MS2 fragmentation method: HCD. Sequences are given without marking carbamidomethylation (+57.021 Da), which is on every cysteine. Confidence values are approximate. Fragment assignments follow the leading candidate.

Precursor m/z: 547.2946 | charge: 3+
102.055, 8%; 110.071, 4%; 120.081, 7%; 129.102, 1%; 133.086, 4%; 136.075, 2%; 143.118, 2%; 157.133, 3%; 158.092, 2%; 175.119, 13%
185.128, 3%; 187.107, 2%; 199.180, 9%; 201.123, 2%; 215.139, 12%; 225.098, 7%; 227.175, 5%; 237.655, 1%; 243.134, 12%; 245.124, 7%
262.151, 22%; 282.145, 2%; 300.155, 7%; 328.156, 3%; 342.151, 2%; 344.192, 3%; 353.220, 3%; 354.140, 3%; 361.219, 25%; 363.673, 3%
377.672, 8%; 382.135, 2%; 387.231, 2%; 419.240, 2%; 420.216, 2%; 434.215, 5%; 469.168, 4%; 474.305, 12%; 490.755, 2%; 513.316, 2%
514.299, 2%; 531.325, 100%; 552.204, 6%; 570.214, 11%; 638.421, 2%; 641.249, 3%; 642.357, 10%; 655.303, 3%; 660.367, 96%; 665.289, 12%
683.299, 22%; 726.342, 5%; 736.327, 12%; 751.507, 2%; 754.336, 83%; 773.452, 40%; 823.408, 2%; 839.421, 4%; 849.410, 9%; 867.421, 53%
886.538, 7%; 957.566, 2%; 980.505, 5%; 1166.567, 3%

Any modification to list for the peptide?
No modifications to list.

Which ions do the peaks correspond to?
y1 175.119, y2 262.151, y3 361.219, y4 474.305, y4^2 237.655, y5 531.325, y6 660.367, y7 773.452, y7^2 387.231, y8 886.538, y9 957.566, b2 225.098, b3 354.140, b4 469.168, b5 570.214, b6 683.299, b6^2 342.151, b7 754.336, b7^2 377.672, b8 867.421, b8^2 434.215, b9 980.505, b9^2 490.755, b11 1166.567, y1-17 158.092, y2-17 245.124, y3-17 344.192, y5-18 513.316, y5-17 514.299, y6-18 642.357, b5-18 552.204, b6-18 665.289, b7-18 736.327, b8-18 849.410, a6 655.303, a7 726.342, a8 839.421, internal LA-28 157.133, internal LA 185.128, internal VS 187.107, internal LL-28 199.180, internal TL 215.139, internal LL 227.175, internal LE 243.134, internal LEG-18 282.145, internal LEG 300.155, internal HED 382.135, imm(E) 102.055, imm(H) 110.071

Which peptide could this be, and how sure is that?
SHEDTLALLEGLVSR (0.99)

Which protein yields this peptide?
SUN domain-containing protein 2 (SUN2, Q9UH99), residues 324 to 338.